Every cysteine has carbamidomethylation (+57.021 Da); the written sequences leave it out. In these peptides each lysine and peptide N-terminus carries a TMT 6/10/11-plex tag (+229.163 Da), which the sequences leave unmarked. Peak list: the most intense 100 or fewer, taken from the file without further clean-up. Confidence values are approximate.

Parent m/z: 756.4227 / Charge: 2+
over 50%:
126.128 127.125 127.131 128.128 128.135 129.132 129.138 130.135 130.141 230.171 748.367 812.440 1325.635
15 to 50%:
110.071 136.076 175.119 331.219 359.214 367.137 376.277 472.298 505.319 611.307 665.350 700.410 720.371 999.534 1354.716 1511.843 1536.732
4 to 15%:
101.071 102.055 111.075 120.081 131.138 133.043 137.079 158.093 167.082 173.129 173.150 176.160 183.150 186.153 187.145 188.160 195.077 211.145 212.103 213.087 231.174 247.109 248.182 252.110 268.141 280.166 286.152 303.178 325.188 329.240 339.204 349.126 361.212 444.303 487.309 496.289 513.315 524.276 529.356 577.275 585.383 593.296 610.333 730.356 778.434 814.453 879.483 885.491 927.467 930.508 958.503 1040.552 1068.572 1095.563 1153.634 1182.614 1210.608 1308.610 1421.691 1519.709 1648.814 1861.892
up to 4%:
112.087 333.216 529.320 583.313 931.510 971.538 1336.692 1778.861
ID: ELLDGGANPLQR
How sure: 0.99
Modified residues: only the fixed ones | Chemical formula: C62[13C]4H111N18[15N]O21 | Calculated mass: 1510.8306 Da | Precursor mass error: +0.1 ppm | Backbone bonds with an ion: 9 of 11 | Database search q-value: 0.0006
Peak assignments: 101.071 is immonium Q, 102.055 is immonium E, 112.087 is immonium R-NH3, 126.128 is tag reporter, 127.125 is tag reporter, 127.131 is tag reporter, 128.128 is tag reporter, 128.135 is tag reporter, 129.132 is tag reporter, 129.138 is tag reporter, 130.135 is tag reporter, 130.141 is tag reporter, 131.138 is tag reporter, 158.093 is y1-NH3, 175.119 is y1, 230.171 is whole tag, 231.174 is whole tag 13C, 286.152 is y2-NH3, 303.178 is y2, 325.188 is int(NPL), 331.219 is a1, 339.204 is int(PLQ), 359.214 is b1, 444.303 is a2, 472.298 is b2, 496.289 is y4-NH3, 513.315 is y4, 585.383 is b3, 610.333 is y5-NH3, 700.410 is b4, 812.440 is y8, 814.453 is b6, 885.491 is b7, 927.467 is y9, 971.538 is a8, 999.534 is b8, 1040.552 is y10, 1153.634 is y11, 1511.843 is precursor

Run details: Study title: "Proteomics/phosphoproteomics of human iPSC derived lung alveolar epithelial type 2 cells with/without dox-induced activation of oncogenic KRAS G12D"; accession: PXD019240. Species sampled: Homo sapiens. Recorded for this sample: strain: iPSC line with NKX2-1 GFP and SFTPC tdTomato reporters; material: iPSC-derived alveolar epithelial type 2 cells; genotype: doxycycline-inducible KRAS G12D in AAVS1; extract: whole proteome; tmt mix: doxycycline vs vehicle. Proteins were subjected to digestion with trypsin. Mass spectrometer: Q Exactive HF-X. The software merged each recognised isotope cluster into one peak at charge 1.